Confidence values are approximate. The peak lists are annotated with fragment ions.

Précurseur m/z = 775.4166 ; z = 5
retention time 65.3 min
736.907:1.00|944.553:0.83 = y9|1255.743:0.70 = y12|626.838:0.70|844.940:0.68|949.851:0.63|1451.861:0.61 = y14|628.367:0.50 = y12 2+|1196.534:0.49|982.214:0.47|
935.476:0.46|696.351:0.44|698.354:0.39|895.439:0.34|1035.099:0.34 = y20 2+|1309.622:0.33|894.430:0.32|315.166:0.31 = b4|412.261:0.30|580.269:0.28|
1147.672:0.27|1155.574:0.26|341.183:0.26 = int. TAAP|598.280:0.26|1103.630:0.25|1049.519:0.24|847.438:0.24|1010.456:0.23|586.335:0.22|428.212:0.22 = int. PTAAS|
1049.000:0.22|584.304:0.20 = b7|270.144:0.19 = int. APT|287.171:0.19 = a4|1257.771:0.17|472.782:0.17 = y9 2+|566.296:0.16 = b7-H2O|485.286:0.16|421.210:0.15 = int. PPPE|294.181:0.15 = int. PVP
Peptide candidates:
- ATAAPTAASSTPPPEGATPQPGVHNLPVPTLFGTVKPAPK [60%]
Neutral mass: 3872.047 Da

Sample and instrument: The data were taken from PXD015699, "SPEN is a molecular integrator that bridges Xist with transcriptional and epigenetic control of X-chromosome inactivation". The origin of the sample is Mus musculus. Sample details: material: nuclear extract; extract: GFP-trap immunoprecipitate. The protease here was trypsin. Spectra were acquired by HCD fragmentation; the instrument was Q Exactive HF-X.